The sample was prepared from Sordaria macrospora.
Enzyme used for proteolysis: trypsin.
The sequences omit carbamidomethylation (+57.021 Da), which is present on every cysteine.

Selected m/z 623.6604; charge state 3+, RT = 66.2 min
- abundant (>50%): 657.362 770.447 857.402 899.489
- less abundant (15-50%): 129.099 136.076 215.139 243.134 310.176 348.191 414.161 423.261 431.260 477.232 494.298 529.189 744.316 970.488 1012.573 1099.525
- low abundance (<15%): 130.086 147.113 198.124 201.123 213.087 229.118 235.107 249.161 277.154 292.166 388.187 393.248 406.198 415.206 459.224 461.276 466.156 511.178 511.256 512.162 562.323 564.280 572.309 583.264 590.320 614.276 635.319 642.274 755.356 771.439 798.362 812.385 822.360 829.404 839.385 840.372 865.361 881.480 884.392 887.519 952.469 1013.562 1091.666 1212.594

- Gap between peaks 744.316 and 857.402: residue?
  A gap of 113.086 fits leucine or isoleucine (L/I), residue mass 113.084.

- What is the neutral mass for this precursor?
  1867.959 Da, where the mass equals 3 times (m/z − 1.00728).

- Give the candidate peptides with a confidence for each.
  SKPSNDDLLEIYALYK 99%

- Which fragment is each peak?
  130.086 y1-17, 136.076 imm Y, 147.113 y1, 198.124 b2-18, 201.123 int DL-28, 215.139 int LE-28, 229.118 int DL, 235.107 int YA, 243.134 int LE, 249.161 int IY-28, 277.154 int IY, 292.166 y2-18, 310.176 y2, 348.191 int IYA, 388.187 int EIY-18, 406.198 int EIY, 414.161 int PSND, 423.261 y3, 461.276 int IYAL, 477.232 b9-17^2, 494.298 y4, 511.256 int YALY, 529.189 int PSNDD, 642.274 int PSNDDL, 657.362 y5, 744.316 b7, 770.447 y6, 829.404 a8, 839.385 b8-18, 840.372 b8-17, 857.402 b8, 881.480 y7-18, 899.489 y7, 952.469 b9-18, 970.488 b9, 1012.573 y8, 1099.525 b10

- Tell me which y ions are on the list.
  y1, y2, y3, y4, y5, y6, y7 and y8.

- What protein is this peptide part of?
  ACB domain-containing protein (SMACR_01001, A0A8S8ZKQ8), residues 17 to 32.

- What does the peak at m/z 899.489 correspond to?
  Assignment for m/z 899.489: y7, i.e. the last 7 residues (EIYALYK), charge 1+.

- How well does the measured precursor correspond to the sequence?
  The m/z calculates to 623.6595, so the error is +1.4 ppm.